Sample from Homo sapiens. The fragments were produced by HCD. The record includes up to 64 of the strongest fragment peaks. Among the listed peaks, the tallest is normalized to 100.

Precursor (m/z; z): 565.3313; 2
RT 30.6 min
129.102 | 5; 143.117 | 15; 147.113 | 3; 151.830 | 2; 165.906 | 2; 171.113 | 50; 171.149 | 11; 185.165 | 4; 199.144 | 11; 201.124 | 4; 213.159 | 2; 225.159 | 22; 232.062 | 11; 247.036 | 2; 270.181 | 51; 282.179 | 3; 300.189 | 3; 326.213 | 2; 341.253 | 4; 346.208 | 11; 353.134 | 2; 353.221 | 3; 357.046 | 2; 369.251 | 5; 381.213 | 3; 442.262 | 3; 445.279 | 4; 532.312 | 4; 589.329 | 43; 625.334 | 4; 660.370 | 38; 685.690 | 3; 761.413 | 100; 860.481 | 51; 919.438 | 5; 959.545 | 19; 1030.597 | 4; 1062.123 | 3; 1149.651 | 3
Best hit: VAVVTAGSVGAAK
Confidence: high
Modified residues: none; Molecular formula: C49H88N14O16; Error: -2.0 ppm; Share of listed intensity explained: 85%; Protein match: Polycomb group RING finger protein 6 (PCGF6, Q9BYE7); Protein's organism: Homo sapiens; Order not shown by the fragments: G10-A12
Ion assignments: 129.102 is y1-H2O; 143.117 is a2; 147.113 is y1; 171.113 is b2; 171.149 is internal-VV-CO; 199.144 is internal-VV; 201.124 is y2-NH3; 270.181 is b3; 282.179 is internal-VVT-H2O; 300.189 is internal-VVT; 341.253 is a4; 346.208 is y4; 369.251 is b4; 381.213 is y9(2+); 445.279 is y5; 532.312 is y6; 589.329 is y7; 660.370 is y8; 761.413 is y9; 860.481 is y10; 959.545 is y11; 1030.597 is y12